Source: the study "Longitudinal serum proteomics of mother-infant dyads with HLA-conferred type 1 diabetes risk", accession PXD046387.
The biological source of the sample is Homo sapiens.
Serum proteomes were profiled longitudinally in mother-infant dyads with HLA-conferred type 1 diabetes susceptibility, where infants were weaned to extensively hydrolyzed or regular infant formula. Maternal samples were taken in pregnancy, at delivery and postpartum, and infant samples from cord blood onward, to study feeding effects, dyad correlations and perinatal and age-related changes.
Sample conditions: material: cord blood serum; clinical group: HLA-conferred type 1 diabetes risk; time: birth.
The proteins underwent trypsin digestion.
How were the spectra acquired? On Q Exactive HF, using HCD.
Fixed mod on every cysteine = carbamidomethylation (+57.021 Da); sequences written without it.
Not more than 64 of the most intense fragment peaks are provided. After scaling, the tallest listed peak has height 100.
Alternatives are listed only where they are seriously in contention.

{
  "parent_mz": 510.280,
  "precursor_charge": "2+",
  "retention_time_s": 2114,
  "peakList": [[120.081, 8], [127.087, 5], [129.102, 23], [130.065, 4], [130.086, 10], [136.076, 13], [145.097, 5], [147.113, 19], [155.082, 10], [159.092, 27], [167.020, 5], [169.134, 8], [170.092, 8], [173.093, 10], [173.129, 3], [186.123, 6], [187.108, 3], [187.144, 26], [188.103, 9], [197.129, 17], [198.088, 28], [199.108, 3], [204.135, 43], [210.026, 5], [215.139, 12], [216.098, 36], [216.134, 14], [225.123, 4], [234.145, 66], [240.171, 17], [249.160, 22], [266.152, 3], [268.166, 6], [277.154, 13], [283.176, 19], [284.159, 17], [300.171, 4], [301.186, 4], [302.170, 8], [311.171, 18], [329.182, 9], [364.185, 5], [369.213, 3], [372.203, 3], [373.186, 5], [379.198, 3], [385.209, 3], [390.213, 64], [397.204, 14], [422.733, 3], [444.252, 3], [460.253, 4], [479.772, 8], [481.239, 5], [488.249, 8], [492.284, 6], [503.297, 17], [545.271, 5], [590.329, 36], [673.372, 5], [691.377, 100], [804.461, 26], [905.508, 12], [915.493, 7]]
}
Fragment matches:
| m/z | ion |
|---|---|
| 129.102 | y1-H2O |
| 130.086 | y1-NH3 |
| 147.113 | y1 |
| 159.092 | imm W |
| 186.123 | y2-H2O |
| 187.108 | y2-NH3 |
| 187.144 | TI-CO internal |
| 188.103 | a2 |
| 197.129 | TI-H2O internal |
| 198.088 | b2-H2O |
| 204.135 | y2 |
| 215.139 | TI internal |
| 216.098 | b2 |
| 284.159 | ITS-H2O internal |
| 300.171 | LW internal |
| 301.186 | a3 |
| 302.170 | ITS internal |
| 311.171 | b3-H2O |
| 329.182 | b3 |
| 372.203 | y3-H2O |
| 373.186 | y3-NH3 |
| 390.213 | y3 |
| 444.252 | y8-H2O++ |
| 488.249 | TSLW internal |
| 503.297 | y4 |
| 590.329 | y5 |
| 673.372 | y6-H2O |
| 691.377 | y6 |
| 804.461 | y7 |
| 905.508 | y8 |
Candidate: [Carbamyl]-ATITSLWGK
Match probability: 90%
Next best: none
Calculated monoisotopic mass: 1018.5447 Da
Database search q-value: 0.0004
Precursor neutral mass: 1018.545 Da
Order taken from the database: none